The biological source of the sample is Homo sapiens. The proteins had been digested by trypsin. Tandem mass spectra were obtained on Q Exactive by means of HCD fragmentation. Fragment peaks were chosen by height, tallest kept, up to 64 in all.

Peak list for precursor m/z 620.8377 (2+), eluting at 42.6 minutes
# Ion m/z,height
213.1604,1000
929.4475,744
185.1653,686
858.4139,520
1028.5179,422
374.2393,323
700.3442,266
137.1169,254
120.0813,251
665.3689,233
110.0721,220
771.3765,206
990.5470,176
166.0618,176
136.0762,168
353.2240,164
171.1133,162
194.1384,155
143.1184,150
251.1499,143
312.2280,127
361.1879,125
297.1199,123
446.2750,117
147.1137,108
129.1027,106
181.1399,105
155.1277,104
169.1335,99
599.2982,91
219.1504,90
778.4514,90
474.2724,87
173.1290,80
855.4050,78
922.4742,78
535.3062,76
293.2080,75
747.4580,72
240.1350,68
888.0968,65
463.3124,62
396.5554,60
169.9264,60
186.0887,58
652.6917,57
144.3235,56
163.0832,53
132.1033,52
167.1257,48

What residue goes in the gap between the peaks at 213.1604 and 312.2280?
Observed 99.0676, residue mass 99.0684, matched to valine (V).

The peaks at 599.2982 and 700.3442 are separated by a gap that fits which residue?
Delta = 101.0460; match: threonine (T) (residue mass 101.0477).

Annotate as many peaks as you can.
181.1399 y_1 +R(+6)
353.2240 y_3 +TA
599.2982 y_5 +MD
700.3442 y_6 +T
771.3765 y_7 +A
858.4139 y_8 +S
929.4475 y_9 +A
1028.5179 y_10 +V
213.1604 b_2 +VL
312.2280 b_3 +V
185.1653 a_2
143.1184 int. VA-28
171.1133 int. VA

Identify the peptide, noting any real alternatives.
{"VLVASATMDTAR(+6)": "99%"}

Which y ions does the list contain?
y1, y3, y5, y6, y7, y8, y9 and y10.